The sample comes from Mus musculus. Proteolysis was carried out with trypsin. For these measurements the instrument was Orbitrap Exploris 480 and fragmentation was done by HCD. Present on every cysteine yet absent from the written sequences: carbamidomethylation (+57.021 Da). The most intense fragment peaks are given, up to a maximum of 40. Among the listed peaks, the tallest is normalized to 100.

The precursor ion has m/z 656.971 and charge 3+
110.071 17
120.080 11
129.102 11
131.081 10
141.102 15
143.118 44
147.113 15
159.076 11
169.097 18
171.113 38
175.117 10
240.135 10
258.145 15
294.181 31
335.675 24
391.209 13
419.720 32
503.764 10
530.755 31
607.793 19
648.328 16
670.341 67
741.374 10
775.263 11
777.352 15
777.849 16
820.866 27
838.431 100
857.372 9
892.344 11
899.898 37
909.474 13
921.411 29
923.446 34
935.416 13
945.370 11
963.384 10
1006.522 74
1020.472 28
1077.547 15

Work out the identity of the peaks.
110.071 [Imm-H]; 120.080 [Imm-F]; 131.081 [internal AS-CO]; 141.102 [internal AP-CO]; 143.118 [a2]; 159.076 [internal AS]; 169.097 [internal AP]; 171.113 [b2]; 175.117 [y1]; 240.135 [b3-H2O]; 258.145 [b3]; 335.675 [y5++]; 419.720 [y7++]; 503.764 [y9++]; 670.341 [y5]; 741.374 [y6]; 777.352 [y15++]; 777.849 [y15++ isotope]; 820.866 [y16++]; 838.431 [y7]; 892.344 [b10]; 899.898 [y18++]; 909.474 [y8]; 935.416 [y19++]; 945.370 [b11-H2O]; 963.384 [b11]; 1006.522 [y9]

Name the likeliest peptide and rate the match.
VASASGGSCDAPAPAPFNHR [99%]

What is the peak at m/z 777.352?
m/z 777.352 is assigned as y15++, that is, the last 15 residues (GGSCDAPAPAPFNHR), charge 2+.

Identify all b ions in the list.
b2, b3, b10 and b11.

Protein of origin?
Drebrin (Dbn1, Q9QXS6), residues 300 to 319.

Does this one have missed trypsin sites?
It has none.